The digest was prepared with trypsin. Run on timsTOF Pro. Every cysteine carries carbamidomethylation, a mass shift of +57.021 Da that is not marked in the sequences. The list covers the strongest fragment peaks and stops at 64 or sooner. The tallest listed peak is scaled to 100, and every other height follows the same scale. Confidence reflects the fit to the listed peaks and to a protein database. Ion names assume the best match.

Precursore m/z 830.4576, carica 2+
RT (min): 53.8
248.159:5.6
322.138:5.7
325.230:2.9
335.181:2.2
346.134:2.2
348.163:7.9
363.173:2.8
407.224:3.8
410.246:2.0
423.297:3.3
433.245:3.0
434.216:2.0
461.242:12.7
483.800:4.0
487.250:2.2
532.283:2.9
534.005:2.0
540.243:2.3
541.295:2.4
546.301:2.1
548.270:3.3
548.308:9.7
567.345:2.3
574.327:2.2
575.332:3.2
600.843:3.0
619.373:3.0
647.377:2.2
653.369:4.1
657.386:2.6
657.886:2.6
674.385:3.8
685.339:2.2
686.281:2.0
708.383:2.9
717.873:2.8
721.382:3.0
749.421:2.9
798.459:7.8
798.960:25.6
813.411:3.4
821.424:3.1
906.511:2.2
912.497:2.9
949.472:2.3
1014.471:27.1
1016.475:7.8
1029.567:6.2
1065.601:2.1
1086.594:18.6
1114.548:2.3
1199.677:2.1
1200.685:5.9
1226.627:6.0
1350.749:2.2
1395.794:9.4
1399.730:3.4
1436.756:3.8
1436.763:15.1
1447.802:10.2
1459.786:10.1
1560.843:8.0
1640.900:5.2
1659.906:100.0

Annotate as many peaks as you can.
1659.906 is prec, 1086.594 is y10, 461.242 is b4, 1459.786 is y13, 548.308 is b10-H2O^2+, 1395.794 is y13-CH4SO, 1560.843 is y14, 348.163 is b3, 798.459 is prec-CH4SO^2+, 1029.567 is y9, 248.159 is y2, 407.224 is b8-NH3^2+, 813.411 is y7-NH3, 433.245 is a4, 567.345 is b6-CH4SO, 574.327 is b5, 1199.677 is y11

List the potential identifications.
VTM(ox)IIGAKPWLADTK
Match probability: 99%

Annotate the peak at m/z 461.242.
The peak at m/z 461.242 is the ion b4, which here means the first 4 residues (VTMI), charge 1+.

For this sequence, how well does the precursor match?
A theoretical m/z of 830.4606 puts the error at -3.6 ppm.

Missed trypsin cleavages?
Missed cleavages: none.